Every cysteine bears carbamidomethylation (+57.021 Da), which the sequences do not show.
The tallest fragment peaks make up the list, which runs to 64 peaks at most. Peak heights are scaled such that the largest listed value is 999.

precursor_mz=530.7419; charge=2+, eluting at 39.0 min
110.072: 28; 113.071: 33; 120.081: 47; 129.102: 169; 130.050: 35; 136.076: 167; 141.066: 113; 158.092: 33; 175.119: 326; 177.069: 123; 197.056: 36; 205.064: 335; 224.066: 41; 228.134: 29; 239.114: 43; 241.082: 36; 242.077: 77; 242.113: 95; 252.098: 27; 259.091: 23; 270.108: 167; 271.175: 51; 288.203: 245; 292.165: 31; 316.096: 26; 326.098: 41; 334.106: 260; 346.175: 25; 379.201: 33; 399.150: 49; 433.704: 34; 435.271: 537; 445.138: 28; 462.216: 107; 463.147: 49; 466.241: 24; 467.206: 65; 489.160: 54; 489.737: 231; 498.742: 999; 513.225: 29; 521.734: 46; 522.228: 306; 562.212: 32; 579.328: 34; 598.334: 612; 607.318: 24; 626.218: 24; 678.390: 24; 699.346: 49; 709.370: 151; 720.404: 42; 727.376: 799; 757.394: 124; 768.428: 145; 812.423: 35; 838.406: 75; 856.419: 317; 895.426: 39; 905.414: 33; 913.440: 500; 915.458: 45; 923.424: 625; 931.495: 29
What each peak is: F immonium (120.081), Y immonium (136.076), b(2)-CH4SO (141.066), y(1)-NH3 (158.092), y(1) (175.119), a(2) (177.069), b(2) (205.064), int. EE-H2O (241.082), int. EE (259.091), b(3)-CH4SO (270.108), y(2)-NH3 (271.175), y(2) (288.203), b(3)-H2O (316.096), b(3) (334.106), b(4)-CH4SO (399.150), y(3) (435.271), b(4)-H2O (445.138), b(4) (463.147), prec-CH4SO²⁺ (498.742), prec-H2O²⁺ (521.734), prec-NH3²⁺ (522.228), b(5)-CH4SO (562.212), y(4) (598.334), b(5) (626.218), y(5)-H2O (709.370), y(5) (727.376), y(6)-H2O (838.406), y(6) (856.419), y(7)-H2O (895.426), y(7) (913.440)
Best match: M[Oxidation]GEEYFLR
Certainty: 0.99
Modified residues: oxidation on M1
Formula: C47H69N11O15S
Calculated mass: 1059.4695 Da
Explained intensity: 72%
Source protein: Corticoliberin (CRH, P06850)
Protein positions: 68-75
Protein's organism: Homo sapiens

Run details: The analysed material came from Homo sapiens. The peptides result from digestion with trypsin. Precursor fragmentation: HCD.